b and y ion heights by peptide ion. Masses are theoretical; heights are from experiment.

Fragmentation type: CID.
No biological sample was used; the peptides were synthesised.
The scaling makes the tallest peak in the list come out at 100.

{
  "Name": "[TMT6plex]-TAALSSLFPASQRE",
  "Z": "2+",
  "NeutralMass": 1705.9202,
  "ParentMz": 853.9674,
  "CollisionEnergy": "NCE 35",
  "ms2": [[834.410, 100, "y7+"], [687.342, 51, "y6+"], [780.441, 42, "b13++"], [1020.593, 41, "b8+"], [1121.559, 29, "y10+"], [1034.526, 27, "y9+"], [473.292, 25, "b3+"], [586.376, 23, "b4+"], [873.524, 23, "b7+"], [760.440, 21, "b6+"], [673.408, 19, "b5+"], [688.862, 19, "y13++"], [947.495, 15, "y8+"], [653.344, 14, "y12++"], [1234.643, 14, "y11+"], [1305.680, 11, "y12+"], [402.255, 10, "b2+"], [1376.717, 10, "y13+"], [561.283, 9, "y10++"], [474.251, 7, "y8++"], [331.218, 6, "b1+"], [590.289, 5, "y5+"], [1188.683, 5, "b10+"], [519.252, 4, "y4+"], [617.825, 4, "y11++"], [1117.646, 4, "b9+"], [432.220, 3, "y3+"], [417.709, 2, "y7++"], [517.767, 2, "y9++"], [1275.715, 2, "b11+"], [1403.773, 2, "b12+"]]
}

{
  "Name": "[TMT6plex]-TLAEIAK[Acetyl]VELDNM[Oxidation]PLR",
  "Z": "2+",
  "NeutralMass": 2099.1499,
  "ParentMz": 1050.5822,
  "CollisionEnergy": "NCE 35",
  "ms2": [[1454.830, 100, "b11+"], [1097.677, 93, "b8+"], [757.466, 91, "b5+"], [998.608, 87, "b7+"], [644.382, 85, "b4+"], [828.503, 80, "b6+"], [646.334, 69, "y5+"], [1003.488, 65, "y8+"], [1272.662, 56, "y10+"], [1226.719, 55, "b9+"], [1339.803, 45, "b10+"], [1343.699, 43, "y11+"], [1102.556, 36, "y9+"], [1456.783, 29, "y12+"], [874.445, 25, "y7+"], [761.361, 23, "y6+"], [1568.873, 23, "b12+"], [515.339, 21, "b3+"], [444.302, 20, "b2+"], [532.291, 19, "y4+"], [1656.863, 17, "y14+"], [1715.909, 16, "b13+"], [385.256, 12, "y3+"], [1585.825, 11, "y13+"], [331.218, 8, "b1+"], [1769.947, 6, "y15+"], [1926.046, 3, "b15+"], [885.477, 2, "y15++"]]
}

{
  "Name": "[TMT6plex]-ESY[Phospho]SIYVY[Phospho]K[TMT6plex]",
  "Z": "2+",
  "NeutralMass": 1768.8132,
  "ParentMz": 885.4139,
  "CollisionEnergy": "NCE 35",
  "ms2": [[619.305, 100, "y2+"], [376.276, 72, "y1+"], [1151.522, 67, "b7+"], [1052.454, 61, "b6+"], [718.374, 60, "y3+"], [359.213, 44, "b1+"], [1411.615, 39, "y8+"], [776.307, 38, "b4+"], [1081.553, 32, "y6+"], [1394.552, 32, "b8+"], [994.521, 26, "y5+"], [689.274, 15, "b3+"], [889.391, 13, "b5+"], [446.245, 12, "b2+"], [1324.583, 9, "y7+"], [541.280, 3, "y6++"], [706.311, 3, "y8++"], [441.222, 2, "y4++"], [881.437, 2, "y4+"]]
}

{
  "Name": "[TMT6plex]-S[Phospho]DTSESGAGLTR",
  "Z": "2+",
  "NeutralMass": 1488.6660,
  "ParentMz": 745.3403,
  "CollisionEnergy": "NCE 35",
  "ms2": [[978.485, 100, "y10+"], [661.363, 59, "y7+"], [512.195, 52, "b2+"], [1093.512, 30, "y11+"], [877.437, 26, "y9+"], [574.331, 21, "y6+"], [790.405, 17, "y8+"], [397.169, 16, "b1+"], [829.318, 14, "b5+"], [446.272, 13, "y4+"], [1044.408, 10, "b8+"], [916.350, 9, "b6+"], [1214.514, 8, "b10+"], [517.309, 7, "y5+"], [613.243, 5, "b3+"], [1101.430, 5, "b9+"], [1315.562, 5, "b11+"], [276.167, 4, "y2+"], [700.275, 4, "b4+"], [389.251, 3, "y3+"], [973.371, 3, "b7+"], [331.185, 1, "y7++"], [395.706, 1, "y8++"], [489.746, 1, "y10++"]]
}

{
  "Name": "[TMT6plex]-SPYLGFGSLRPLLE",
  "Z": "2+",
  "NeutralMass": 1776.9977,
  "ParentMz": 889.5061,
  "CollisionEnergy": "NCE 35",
  "ms2": [[1461.810, 100, "y13+"], [815.980, 78, "b13++"], [1088.610, 62, "y10+"], [654.369, 44, "b10++"], [759.438, 31, "b12++"], [747.424, 30, "b5+"], [690.402, 28, "b4+"], [317.202, 26, "b1+"], [1201.694, 24, "y11+"], [577.318, 18, "b3+"], [827.499, 15, "y7+"], [1031.588, 15, "y9+"], [731.409, 11, "y13++"], [740.466, 11, "y6+"], [627.382, 9, "y5+"], [1151.630, 9, "b9+"], [471.281, 8, "y4+"], [702.896, 8, "b11++"], [1038.546, 8, "b8+"], [1307.731, 8, "b10+"], [544.809, 7, "y10++"], [951.514, 7, "b7+"], [894.492, 5, "b6+"], [414.255, 4, "b2+"], [1364.757, 4, "y12+"], [601.351, 3, "y11++"], [374.229, 2, "y3+"], [682.882, 2, "y12++"], [261.145, 1, "y2+"], [1517.868, 1, "b12+"], [1630.952, 1, "b13+"]]
}

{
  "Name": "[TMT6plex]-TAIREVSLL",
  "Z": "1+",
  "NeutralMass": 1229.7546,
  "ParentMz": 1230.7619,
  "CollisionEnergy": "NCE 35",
  "ms2": [[1099.667, 100, "b8+"], [515.339, 39, "b3+"], [671.440, 39, "b4+"], [800.483, 36, "b5+"], [986.583, 33, "b7+"], [900.551, 31, "y8+"], [402.255, 21, "b2+"], [899.551, 17, "b6+"], [716.430, 14, "y6+"], [829.514, 12, "y7+"]]
}

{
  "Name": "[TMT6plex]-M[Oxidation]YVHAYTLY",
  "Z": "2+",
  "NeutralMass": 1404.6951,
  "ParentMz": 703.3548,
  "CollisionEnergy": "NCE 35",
  "ms2": [[556.276, 100, "b7++"], [505.752, 52, "b6++"], [612.818, 46, "b8++"], [424.220, 37, "b5++"], [388.702, 22, "b4++"], [515.256, 22, "y8++"], [847.433, 17, "b5+"], [776.396, 15, "b4+"], [1010.497, 13, "b6+"], [639.337, 11, "b3+"], [559.276, 7, "y4+"], [295.165, 4, "y2+"], [767.372, 4, "y6+"], [396.213, 2, "y3+"]]
}

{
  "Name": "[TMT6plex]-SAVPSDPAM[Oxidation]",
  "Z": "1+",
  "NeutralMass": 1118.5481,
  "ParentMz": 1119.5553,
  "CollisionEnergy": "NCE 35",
  "ms2": [[786.419, 100, "b6+"], [487.308, 22, "b3+"], [633.255, 11, "y6+"], [954.509, 10, "b8+"], [388.239, 5, "b2+"], [671.393, 2, "b5+"], [732.323, 2, "y7+"], [803.360, 2, "y8+"]]
}